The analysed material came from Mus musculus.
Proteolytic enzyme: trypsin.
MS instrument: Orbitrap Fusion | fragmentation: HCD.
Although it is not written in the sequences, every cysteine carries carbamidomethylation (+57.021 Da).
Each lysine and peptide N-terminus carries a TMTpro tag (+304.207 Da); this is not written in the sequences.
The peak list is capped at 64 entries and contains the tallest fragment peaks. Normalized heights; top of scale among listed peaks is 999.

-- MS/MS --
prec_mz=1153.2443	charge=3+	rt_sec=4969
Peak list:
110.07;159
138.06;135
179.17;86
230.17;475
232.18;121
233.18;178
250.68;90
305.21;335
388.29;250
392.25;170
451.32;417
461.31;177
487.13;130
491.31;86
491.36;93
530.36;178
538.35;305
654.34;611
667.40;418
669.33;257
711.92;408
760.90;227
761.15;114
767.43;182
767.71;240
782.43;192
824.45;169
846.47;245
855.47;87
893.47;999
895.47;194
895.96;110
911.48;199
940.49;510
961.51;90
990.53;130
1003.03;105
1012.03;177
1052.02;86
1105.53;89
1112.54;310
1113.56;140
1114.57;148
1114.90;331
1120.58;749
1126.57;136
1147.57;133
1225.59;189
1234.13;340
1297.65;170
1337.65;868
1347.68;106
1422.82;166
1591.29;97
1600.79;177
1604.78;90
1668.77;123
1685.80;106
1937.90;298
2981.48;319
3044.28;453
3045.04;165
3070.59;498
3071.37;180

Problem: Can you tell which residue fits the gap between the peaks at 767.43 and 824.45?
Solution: Delta = 57.02; match: glycine (G) (residue mass 57.02).

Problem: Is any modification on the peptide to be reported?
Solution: Yes, namely phosphorylation on S6.

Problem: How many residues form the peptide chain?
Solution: The peptide has 24 residues.

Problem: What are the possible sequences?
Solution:
- SFDLGS(ph)PKPGDETTPQGDSADEKS (very high, 99%)

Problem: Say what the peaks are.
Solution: 538.35 = y2; 667.40 = y3; 782.43 = y4; 940.49 = y6; 1112.54 = y8; 1337.65 = y10; 669.33 = y10++; 1937.90 = y16; 1234.13 = y18++; 392.25 = b1; 654.34 = b3; 767.43 = b4; 824.45 = b5; 760.90 = b8++; 895.47 = b11++; 893.47 = b6-H3PO4; 990.53 = b7-H3PO4; 1422.82 = b8-H3PO4; 711.92 = b8-H3PO4++; 846.47 = b11-H3PO4++; 961.51 = b13-H3PO4++; 1012.03 = b14-H3PO4++; 1052.02 = b14-H2O++; 1120.58 = precursor-H3PO4+++; 530.36 = internal PK; 305.21 = intact tag

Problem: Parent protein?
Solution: Kalirin (Kalrn, A2CG49), residues 1771 to 1794.

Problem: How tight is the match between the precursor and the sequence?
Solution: Calculated m/z: 1153.2325; error: +10.3 ppm.

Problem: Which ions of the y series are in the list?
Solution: y2, y3, y4, y6, y8, y10, y16 and y18.

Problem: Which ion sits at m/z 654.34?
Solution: It is b3 at m/z 654.34: the first 3 residues (SFD), charge 1+.